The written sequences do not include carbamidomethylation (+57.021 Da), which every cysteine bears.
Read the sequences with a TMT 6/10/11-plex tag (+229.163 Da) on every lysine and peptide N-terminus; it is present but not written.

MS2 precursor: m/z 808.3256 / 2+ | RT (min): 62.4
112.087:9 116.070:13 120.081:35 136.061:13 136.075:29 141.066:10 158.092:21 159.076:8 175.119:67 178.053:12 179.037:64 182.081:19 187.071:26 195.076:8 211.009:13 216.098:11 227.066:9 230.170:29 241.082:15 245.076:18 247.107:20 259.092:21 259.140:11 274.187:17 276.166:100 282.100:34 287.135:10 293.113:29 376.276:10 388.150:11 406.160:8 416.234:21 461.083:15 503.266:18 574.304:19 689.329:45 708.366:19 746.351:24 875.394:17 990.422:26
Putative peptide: ADSADGEDEGEEY
Probability: 0.99
Modifications: only the fixed ones
Elemental formula: C62[13C]4H95N14[15N]O32
Bonds covered: 8 of 12
Protein: Tubulin alpha-1C chain (TUBA1C, Q9BQE3)
Protein's organism: Homo sapiens
Peptide ends: one end was not made by the enzyme
Peak identities:
112.087 9 ?
116.070 13 ?
120.081 35 ?
136.061 13 ?
136.075 29 imm. Y
141.066 10 ?
158.092 21 ?
159.076 8 ?
175.119 67 ?
178.053 12 ?
179.037 64 ?
182.081 19 y1
187.071 26 ?
195.076 8 ?
211.009 13 ?
216.098 11 ?
227.066 9 ?
230.170 29 cleaved tag
241.082 15 ?
245.076 18 ?
247.107 20 ?
259.092 21 ?
259.140 11 ?
274.187 17 ?
276.166 100 ?
282.100 34 ?
287.135 10 ?
293.113 29 y2-H2O
376.276 10 ?
388.150 11 ?
406.160 8 ?
416.234 21 b2
461.083 15 ?
503.266 18 b3
574.304 19 b4
689.329 45 b5
708.366 19 ?
746.351 24 b6
875.394 17 b7
990.422 26 b8

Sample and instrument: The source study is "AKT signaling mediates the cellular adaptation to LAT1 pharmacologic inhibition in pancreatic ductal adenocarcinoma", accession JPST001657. The biological material was derived from Homo sapiens. Experimental condition: strain: MIA PaCa-2; material: cells. Enzymatic digestion was performed using trypsin. Spectra were acquired on Q Exactive.